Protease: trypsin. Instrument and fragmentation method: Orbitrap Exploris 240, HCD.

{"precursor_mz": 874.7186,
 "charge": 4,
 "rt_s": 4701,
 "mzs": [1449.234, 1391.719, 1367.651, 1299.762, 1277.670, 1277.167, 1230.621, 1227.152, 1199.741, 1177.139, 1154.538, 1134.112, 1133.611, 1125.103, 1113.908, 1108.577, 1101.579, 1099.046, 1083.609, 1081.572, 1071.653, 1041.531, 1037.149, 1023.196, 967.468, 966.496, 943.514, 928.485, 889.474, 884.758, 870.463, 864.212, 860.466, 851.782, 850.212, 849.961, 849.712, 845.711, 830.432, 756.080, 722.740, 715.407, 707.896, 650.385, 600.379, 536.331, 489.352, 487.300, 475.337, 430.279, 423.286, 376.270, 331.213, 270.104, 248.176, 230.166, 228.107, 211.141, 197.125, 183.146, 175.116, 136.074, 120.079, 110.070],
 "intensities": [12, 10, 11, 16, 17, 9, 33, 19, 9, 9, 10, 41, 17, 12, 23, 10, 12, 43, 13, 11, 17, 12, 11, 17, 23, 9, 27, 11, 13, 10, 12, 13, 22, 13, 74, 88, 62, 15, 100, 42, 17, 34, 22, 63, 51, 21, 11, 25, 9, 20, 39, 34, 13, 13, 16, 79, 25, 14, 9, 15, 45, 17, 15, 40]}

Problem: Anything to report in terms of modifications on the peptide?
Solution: Yes, modified as follows: a TMT 6/10/11-plex tag on the N-terminus, succinylation on K19 and a TMT 6/10/11-plex tag on K25.

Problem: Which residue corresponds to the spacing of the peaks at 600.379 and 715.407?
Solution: For a gap of 115.028, the match is aspartate (D), with residue mass 115.027.

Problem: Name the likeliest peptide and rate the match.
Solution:
  (tmt)-TVGIDDLTGEPLIQREDDK(succ)PETVIK(tmt)R, 90%

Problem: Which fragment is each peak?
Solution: {"175.116": "y1", "183.146": "int(PL-CO)", "211.141": "int(PL)", "230.166": "intact tag", "331.213": "b1", "423.286": "y5^2", "430.279": "b2", "487.300": "b3", "536.331": "y7^2", "600.379": "b4", "650.385": "y8^2", "707.896": "y9^2", "715.407": "b5", "756.080": "y16^3", "830.432": "b6", "851.782": "y19^3", "870.463": "prec-NH3^4", "889.474": "y20^3", "943.514": "b7", "1041.531": "b17^2", "1071.653": "y7", "1099.046": "b18^2", "1101.579": "b9", "1125.103": "y16-NH3^2", "1133.611": "y16^2", "1134.112": "y16^2 iso1", "1230.621": "b10", "1277.167": "y19^2", "1277.670": "y19^2 iso1", "1299.762": "y8", "1367.651": "b22-H2O^2"}

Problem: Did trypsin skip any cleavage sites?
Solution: 2 missed: after R15 and K25.

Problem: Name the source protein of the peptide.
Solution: GTP:AMP phosphotransferase AK3, mitochondrial (Ak3, Q9WTP7), residues 147 to 172.

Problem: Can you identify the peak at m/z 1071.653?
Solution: m/z 1071.653 = y7; the last 7 residues (PETVIKR), charge 1+.

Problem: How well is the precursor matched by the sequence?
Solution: The expected m/z is 874.7291, making the error -12.0 ppm.